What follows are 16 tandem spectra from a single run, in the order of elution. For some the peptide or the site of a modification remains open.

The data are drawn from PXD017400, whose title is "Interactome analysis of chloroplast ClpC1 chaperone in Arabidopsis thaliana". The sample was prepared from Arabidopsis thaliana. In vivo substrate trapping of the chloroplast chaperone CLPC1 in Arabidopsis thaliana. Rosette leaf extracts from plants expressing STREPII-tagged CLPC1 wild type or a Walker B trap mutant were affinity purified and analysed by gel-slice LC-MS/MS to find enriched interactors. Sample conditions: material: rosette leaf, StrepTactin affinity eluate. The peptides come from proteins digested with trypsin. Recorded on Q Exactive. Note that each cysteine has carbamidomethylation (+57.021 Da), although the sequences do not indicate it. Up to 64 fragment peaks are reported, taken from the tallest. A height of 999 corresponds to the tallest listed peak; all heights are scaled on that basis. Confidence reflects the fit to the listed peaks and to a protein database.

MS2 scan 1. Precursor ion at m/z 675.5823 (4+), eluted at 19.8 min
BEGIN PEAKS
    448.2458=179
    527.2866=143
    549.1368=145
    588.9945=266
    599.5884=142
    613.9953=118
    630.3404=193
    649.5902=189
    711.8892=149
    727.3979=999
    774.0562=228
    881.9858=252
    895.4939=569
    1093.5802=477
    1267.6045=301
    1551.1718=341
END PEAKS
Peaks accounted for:
| m/z | ion |
|---|---|
| 630.34 | y5+ |
| 727.40 | y6+ |
| 895.49 | y8+ |
| 448.25 | y8++ |
| 1093.58 | y10+ |
| 774.06 | y23+++ |
Candidates:
1. DYTPSSTADAAPTKAEPTPAPPKEEK, 60%

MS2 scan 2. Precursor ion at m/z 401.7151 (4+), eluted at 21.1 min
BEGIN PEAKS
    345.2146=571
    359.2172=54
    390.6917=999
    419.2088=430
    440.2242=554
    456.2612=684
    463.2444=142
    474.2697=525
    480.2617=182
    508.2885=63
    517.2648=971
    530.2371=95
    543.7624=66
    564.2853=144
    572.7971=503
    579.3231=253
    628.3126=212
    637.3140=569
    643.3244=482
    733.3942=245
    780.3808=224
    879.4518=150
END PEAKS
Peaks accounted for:
| m/z | ion |
|---|---|
| 474.27 | y4+ |
| 530.24 | b5+ |
| 643.32 | b6+ |
| 780.38 | b7+ |
| 390.69 | b7++ |
| 879.45 | b8+ |
| 440.22 | b8++ |
| 517.26 | b10++ |
| 456.26 | y4-H2O+ |
Candidates:
1. YHASAIHVPGPEVAR, 90%
Theoretical neutral mass: 1602.8267 Da; Precursor error: +2.9 ppm; Explained intensity: 58%

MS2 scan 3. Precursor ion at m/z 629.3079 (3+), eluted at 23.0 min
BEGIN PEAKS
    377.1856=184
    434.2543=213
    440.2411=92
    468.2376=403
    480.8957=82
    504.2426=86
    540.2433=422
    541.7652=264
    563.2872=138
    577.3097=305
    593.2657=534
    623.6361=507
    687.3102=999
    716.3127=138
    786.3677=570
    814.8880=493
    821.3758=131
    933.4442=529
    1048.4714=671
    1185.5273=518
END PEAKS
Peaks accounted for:
| m/z | ion |
|---|---|
| 540.24 | y4+ |
| 687.31 | y5+ |
| 786.37 | y6+ |
| 933.44 | y7+ |
| 1048.47 | y8+ |
| 1185.53 | y9+ |
| 593.27 | y9++ |
| 814.89 | y13++ |
| 468.24 | b4-H2O+ |
| 541.77 | b9-H2O++ |
| 623.64 | precursor-NH3+++ |
Candidates:
1. EKDISKHDFVFYSDR, 99%
Theoretical neutral mass: 1884.9006 Da; Precursor error: +0.7 ppm; Explained intensity: 81%

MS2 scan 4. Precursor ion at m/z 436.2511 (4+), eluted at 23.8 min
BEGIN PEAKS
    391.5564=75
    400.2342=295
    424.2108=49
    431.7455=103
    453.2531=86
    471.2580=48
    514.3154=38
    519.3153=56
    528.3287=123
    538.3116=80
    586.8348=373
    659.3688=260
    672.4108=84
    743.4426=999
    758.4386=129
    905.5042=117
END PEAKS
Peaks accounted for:
| m/z | ion |
|---|---|
| 400.23 | y3+ |
| 528.33 | y4+ |
| 659.37 | y5+ |
| 758.44 | y6+ |
| 905.50 | y7+ |
| 453.25 | y7++ |
| 538.31 | y9++ |
| 586.83 | y10++ |
| 391.56 | y10+++ |
| 431.75 | precursor-H2O++++ |
Candidates:
1. QAIEKPGLFVMKPQR, 99%
Theoretical neutral mass: 1740.9709 Da; Precursor error: +2.5 ppm; Explained intensity: 56%

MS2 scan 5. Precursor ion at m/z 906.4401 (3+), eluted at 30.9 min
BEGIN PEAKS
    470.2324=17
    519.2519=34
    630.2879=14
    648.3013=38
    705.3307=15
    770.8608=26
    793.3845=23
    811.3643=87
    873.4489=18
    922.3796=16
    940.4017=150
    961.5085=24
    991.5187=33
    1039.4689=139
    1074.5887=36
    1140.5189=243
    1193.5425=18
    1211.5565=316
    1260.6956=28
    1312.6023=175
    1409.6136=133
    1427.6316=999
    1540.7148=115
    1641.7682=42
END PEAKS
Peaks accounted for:
| m/z | ion |
|---|---|
| 1312.60 | b12+ |
| 1427.63 | b13+ |
| 1540.71 | b14+ |
| 770.86 | b14++ |
| 1409.61 | b13-H2O+ |
Candidates:
1. VTKESVGDHEMVDLSEWRM[+15.9949]TPVR, 60%

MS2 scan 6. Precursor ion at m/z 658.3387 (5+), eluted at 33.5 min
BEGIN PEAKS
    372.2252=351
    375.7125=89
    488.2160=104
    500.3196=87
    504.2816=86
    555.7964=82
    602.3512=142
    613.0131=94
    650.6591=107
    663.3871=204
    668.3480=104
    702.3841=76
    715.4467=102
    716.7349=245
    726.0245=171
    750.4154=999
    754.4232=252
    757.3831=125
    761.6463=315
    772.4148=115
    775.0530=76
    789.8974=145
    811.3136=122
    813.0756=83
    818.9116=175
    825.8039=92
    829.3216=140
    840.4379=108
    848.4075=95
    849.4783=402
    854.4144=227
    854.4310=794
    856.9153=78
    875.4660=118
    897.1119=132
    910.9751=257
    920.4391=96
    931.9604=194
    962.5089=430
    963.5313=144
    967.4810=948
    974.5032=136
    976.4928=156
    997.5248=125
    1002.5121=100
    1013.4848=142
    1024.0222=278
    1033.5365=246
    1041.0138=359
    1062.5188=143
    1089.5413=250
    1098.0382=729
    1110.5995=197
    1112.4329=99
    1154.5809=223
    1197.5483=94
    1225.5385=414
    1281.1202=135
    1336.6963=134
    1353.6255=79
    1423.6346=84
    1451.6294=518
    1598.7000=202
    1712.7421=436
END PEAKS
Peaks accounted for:
| m/z | ion |
|---|---|
| 372.23 | y3+ |
| 500.32 | y4+ |
| 663.39 | y5+ |
| 750.42 | y6+ |
| 375.71 | y6++ |
| 849.48 | y7+ |
| 963.53 | y8+ |
| 1110.60 | y9+ |
| 555.80 | y9++ |
| 1336.70 | y11+ |
| 1002.51 | y17++ |
| 1281.12 | y22++ |
| 854.41 | y22+++ |
| 897.11 | y23+++ |
| 976.49 | b18++ |
| 1089.54 | b20++ |
| 967.48 | b18-H2O++ |
| 1154.58 | b21-NH3++ |
| 488.22 | PEFN internal |
Candidates:
1. MLAGLLKPDDTEGPDREIPEFNVSYKPQK, 90%
Theoretical neutral mass: 3286.6544 Da; Precursor error: +0.8 ppm; Explained intensity: 35%; Source protein: ABC transporter E family member 2 (ABCE2, Q8LPJ4); Taxon: Arabidopsis thaliana

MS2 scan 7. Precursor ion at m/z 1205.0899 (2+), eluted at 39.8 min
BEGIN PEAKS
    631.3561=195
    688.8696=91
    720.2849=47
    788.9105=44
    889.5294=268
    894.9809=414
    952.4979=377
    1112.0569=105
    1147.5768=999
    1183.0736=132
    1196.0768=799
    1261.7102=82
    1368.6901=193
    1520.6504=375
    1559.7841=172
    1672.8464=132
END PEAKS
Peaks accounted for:
| m/z | ion |
|---|---|
| 889.53 | y7+ |
| 1261.71 | y10+ |
| 631.36 | y10++ |
| 688.87 | y11++ |
| 788.91 | y13++ |
| 894.98 | y15++ |
| 952.50 | y16++ |
| 1112.06 | y19++ |
| 1147.58 | y20++ |
| 720.28 | b7+ |
| 1520.65 | b14+ |
| 1559.78 | y13-NH3+ |
| 1196.08 | precursor-H2O++ |
Candidates:
1. DAGFDDVIAEDRTDQFVQVLR, 90%
Theoretical neutral mass: 2408.1608 Da; Precursor error: +1.8 ppm; Explained intensity: 90%

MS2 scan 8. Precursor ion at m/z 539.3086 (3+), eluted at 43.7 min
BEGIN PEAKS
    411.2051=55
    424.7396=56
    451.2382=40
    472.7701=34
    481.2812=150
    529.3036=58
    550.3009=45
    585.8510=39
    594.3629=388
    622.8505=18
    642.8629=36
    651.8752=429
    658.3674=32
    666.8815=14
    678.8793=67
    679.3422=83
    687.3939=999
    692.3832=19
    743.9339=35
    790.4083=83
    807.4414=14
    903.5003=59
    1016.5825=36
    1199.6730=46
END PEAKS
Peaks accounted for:
| m/z | ion |
|---|---|
| 481.28 | y9++ |
| 594.36 | y11++ |
| 687.39 | y13++ |
| 743.93 | y14++ |
| 472.77 | y9-NH3++ |
| 529.30 | y10-NH3++ |
| 585.85 | y11-NH3++ |
| 678.88 | y13-NH3++ |
Candidates:
1. EIGELIAKAMEKVGK, 90%
Theoretical neutral mass: 1614.9015 Da; Precursor error: +1.5 ppm; Explained intensity: 62%

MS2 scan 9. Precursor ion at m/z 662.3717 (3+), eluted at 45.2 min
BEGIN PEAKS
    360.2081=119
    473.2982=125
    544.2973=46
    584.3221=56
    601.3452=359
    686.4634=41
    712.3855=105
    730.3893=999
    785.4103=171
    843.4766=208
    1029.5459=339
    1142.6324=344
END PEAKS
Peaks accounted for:
| m/z | ion |
|---|---|
| 601.35 | y5+ |
| 730.39 | y6+ |
| 843.48 | y7+ |
| 544.30 | b5+ |
| 1029.55 | b9+ |
| 1142.63 | b10+ |
| 584.32 | y5-NH3+ |
| 712.39 | y6-H2O+ |
Candidates:
1. STELLKLEDLIEQLNAR, 90%
Theoretical neutral mass: 1984.0841 Da; Precursor error: +4.6 ppm; Explained intensity: 84%; Source protein: La protein 1 (LA1, Q93ZV7); Taxon: Arabidopsis thaliana

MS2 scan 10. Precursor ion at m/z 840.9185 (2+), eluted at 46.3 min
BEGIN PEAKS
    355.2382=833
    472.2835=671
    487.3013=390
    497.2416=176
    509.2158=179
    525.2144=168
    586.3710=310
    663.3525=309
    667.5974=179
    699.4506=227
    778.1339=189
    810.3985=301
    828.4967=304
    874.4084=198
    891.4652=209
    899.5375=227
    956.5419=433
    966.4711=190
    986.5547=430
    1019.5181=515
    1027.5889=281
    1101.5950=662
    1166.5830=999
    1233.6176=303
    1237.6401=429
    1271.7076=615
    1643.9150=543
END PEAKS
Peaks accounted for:
| m/z | ion |
|---|---|
| 663.35 | y6+ |
| 891.47 | y8+ |
| 1019.52 | y9+ |
| 1166.58 | y10+ |
| 1237.64 | y11+ |
| 497.24 | b5-H2O+ |
Candidates:
1. SLQDAFQDLNALMSK, 90%
Theoretical neutral mass: 1679.8189 Da; Precursor error: +2.1 ppm; Explained intensity: 26%; Source protein: Vacuolar protein sorting-associated protein 36 (VPS36, Q9FF81); Taxon: Arabidopsis thaliana

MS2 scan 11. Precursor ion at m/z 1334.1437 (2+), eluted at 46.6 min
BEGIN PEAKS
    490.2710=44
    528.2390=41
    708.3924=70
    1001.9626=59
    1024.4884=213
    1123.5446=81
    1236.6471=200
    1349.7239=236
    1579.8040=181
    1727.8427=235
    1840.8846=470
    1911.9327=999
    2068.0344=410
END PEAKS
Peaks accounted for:
| m/z | ion |
|---|---|
| 490.27 | y4+ |
| 708.39 | y6+ |
| 1024.49 | y9+ |
| 1123.54 | y10+ |
| 1236.65 | y11+ |
| 1349.72 | y12+ |
| 1579.80 | y14+ |
| 1840.88 | y16+ |
| 1911.93 | y17+ |
| 2068.03 | y19+ |
Candidates:
1. VENQEGVANFDDILVNSDAFMIAR, 90%
Theoretical neutral mass: 2666.2646 Da; Precursor error: +3.1 ppm; Explained intensity: 90%; Source protein: Pyruvate kinase (AXX17_At5g55530, A0A178UH02); Taxon: Arabidopsis thaliana

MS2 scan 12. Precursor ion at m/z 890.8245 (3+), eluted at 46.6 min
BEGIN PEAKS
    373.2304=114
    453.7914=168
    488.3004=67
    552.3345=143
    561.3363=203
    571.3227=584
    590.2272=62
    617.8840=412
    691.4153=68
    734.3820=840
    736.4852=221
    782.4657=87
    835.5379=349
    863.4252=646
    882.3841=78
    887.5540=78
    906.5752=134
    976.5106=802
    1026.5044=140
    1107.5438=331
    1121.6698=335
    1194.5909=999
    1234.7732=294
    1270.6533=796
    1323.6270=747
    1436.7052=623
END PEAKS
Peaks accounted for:
| m/z | ion |
|---|---|
| 571.32 | y5+ |
| 734.38 | y6+ |
| 863.43 | y7+ |
| 976.51 | y8+ |
| 1107.54 | y9+ |
| 1194.59 | y10+ |
| 1323.63 | y11+ |
| 1436.71 | y12+ |
| 736.49 | b7+ |
| 835.54 | b8+ |
| 906.58 | b9+ |
| 453.79 | b9++ |
| 1121.67 | b11+ |
| 561.34 | b11++ |
| 1234.77 | b12+ |
| 617.88 | b12++ |
| 782.47 | b15++ |
| 488.30 | b10-H2O++ |
| 552.33 | b11-H2O++ |
Candidates:
1. ALNKPVIVASQLLESMIEYPTPTR, 99%
Theoretical neutral mass: 2669.4462 Da; Precursor error: +2.0 ppm; Explained intensity: 86%

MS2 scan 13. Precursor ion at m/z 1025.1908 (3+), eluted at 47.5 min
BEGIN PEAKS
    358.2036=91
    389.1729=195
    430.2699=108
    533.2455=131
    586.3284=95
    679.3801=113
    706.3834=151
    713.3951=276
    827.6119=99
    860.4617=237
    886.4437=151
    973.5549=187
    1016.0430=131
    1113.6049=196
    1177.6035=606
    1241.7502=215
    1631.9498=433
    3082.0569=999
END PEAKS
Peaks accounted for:
| m/z | ion |
|---|---|
| 713.40 | y7+ |
| 860.46 | y8+ |
| 973.55 | y9+ |
| 1177.60 | y11+ |
| 886.44 | b8+ |
| 1113.60 | y11-CH4SO+ |
Candidates:
1. QVVSLCQAPFLLDDPNVGM[+15.9949]IFPADAIAR, 60%

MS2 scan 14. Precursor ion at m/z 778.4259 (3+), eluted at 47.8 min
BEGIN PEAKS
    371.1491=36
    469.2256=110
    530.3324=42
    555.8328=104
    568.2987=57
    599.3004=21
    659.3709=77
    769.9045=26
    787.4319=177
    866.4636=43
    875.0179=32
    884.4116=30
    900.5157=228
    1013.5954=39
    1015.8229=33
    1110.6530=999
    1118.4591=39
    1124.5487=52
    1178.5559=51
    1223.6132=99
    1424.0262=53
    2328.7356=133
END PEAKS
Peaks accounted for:
| m/z | ion |
|---|---|
| 530.33 | y4+ |
| 659.37 | y5+ |
| 787.43 | y6+ |
| 900.52 | y7+ |
| 1013.60 | y8+ |
| 1110.65 | y9+ |
| 555.83 | y9++ |
| 866.46 | b9+ |
| 1124.55 | b11+ |
| 1223.61 | b12+ |
| 568.30 | PIEEV internal |
Candidates:
1. GDLGAELPIEEVPLLQEEIIR, 90%
Theoretical neutral mass: 2332.2526 Da; Precursor error: +1.4 ppm; Explained intensity: 77%; Source protein: Plastidial pyruvate kinase 3, chloroplastic (PKP3, Q93Z53); Taxon: Arabidopsis thaliana

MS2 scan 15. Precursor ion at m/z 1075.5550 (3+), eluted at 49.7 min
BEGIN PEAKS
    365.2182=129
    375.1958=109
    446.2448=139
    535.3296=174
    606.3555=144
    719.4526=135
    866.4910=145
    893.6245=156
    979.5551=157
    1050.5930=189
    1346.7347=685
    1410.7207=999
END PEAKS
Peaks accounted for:
| m/z | ion |
|---|---|
| 365.22 | y3+ |
| 535.33 | y5+ |
| 606.36 | y6+ |
| 719.45 | y7+ |
| 866.49 | y8+ |
| 979.56 | y9+ |
| 1050.59 | y10+ |
| 1410.72 | y14+ |
| 375.20 | b3+ |
| 446.24 | b4+ |
| 1346.73 | y14-CH4SO+ |
Candidates:
1. LFNAPLEESETAVGVGTVGSSEAIM[+15.9949]LAGLAFK, 90%
Theoretical neutral mass: 3223.6322 Da; Precursor error: +3.4 ppm; Explained intensity: 95%; Source protein: Glutamate decarboxylase 2 (GAD2, Q42472); Taxon: Arabidopsis thaliana

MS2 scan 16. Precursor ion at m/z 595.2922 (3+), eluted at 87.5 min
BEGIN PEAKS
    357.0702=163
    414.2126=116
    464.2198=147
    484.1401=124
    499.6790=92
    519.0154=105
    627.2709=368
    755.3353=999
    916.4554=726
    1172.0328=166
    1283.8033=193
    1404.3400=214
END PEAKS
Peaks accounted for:
| m/z | ion |
|---|---|
| 627.27 | y5+ |
| 755.34 | y7+ |
| 414.21 | b3+ |
| 916.46 | b9+ |
Candidates:
1. HYLSLTSGGLGAYSDSR, 90%
Theoretical neutral mass: 1782.8537 Da; Precursor error: +0.6 ppm; Explained intensity: 65%